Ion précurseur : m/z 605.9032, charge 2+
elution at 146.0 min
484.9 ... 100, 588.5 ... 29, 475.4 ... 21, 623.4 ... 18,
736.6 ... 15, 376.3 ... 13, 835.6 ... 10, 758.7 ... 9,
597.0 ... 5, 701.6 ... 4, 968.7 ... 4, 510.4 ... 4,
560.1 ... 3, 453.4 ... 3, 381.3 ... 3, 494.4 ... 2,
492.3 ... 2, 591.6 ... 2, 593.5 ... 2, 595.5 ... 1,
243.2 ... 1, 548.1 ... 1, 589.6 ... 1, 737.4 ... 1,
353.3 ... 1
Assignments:
  376.3 y1
  475.4 y2
  588.5 y3
  701.6 y4
  758.7 y5
  968.7 y7
  484.9 y7++
  243.2 b2
  453.4 b4
  510.4 b5
  623.4 b6
  736.6 b7
  835.6 b8
  492.3 b5-H2O
  597.0 precursor-H2O++
  589.6 y3 isotope
  737.4 b7 isotope
Top candidate: LEPLGIIVK[TMT6plex]
Chance of being right: 99%
Molecular formula: C55[13C]4H104N11[15N]O14
Theoretical neutral mass: 1209.7900 Da
Bonds covered: 6 of 8
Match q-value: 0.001
Protein: Activating signal cointegrator 1 complex subunit 3 (ASCC3, Q8N3C0)
Neutral mass: 1209.792 Da
Order not fixed by the main ion series: L1-E2, P3-L4

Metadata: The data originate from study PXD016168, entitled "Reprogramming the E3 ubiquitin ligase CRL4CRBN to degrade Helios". The sample comes from Homo sapiens. The sample was digested using trypsin. The mass spectrometer used was Orbitrap Fusion Lumos, with CID as the fragmentation method. Expect fragment mass errors of up to 0.5 m/z.